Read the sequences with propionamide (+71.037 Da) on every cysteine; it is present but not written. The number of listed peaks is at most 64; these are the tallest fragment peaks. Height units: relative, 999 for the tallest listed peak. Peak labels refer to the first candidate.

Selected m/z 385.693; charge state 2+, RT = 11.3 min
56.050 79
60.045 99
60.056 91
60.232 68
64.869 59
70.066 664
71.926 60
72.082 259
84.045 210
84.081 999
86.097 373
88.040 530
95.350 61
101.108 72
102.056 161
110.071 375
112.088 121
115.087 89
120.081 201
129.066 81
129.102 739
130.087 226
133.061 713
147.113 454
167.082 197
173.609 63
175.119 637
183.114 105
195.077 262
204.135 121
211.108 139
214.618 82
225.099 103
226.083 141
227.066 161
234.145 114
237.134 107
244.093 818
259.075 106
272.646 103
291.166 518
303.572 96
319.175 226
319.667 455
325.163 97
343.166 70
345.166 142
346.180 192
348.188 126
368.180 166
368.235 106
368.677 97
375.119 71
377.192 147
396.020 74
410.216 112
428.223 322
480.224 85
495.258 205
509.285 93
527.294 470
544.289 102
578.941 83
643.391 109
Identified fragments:
60.045 immonium S
72.082 immonium V
84.045 immonium Q-NH3
84.081 immonium K-NH3
88.040 a1
101.108 immonium K
110.071 immonium H
129.102 y1-H2O
130.087 y1-NH3
147.113 y1
204.135 y2
214.618 y4^2
226.083 b2-H2O
227.066 b2-NH3
244.093 b2
291.166 y3
319.175 y6-H2O^2
319.667 y6-NH3^2
343.166 b3
410.216 y4-H2O
428.223 y4
480.224 b4
509.285 y5-H2O
527.294 y5
Sequence: DQVHSGK 0.98
Modified residues: none | Elemental formula: C31H51N11O12 | Backbone bonds with an ion: 5 of 6 | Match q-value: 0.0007 | Precursor neutral mass: 769.371 Da

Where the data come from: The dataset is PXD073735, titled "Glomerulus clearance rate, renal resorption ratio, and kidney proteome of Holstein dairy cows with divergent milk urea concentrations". The sample was obtained from Bos taurus. Sample conditions: strain: German Holstein; material: kidney cortex and medulla; medium: total mixed ration, 15% crude protein. Protease used: trypsin. Acquisition was done on Q Exactive HF.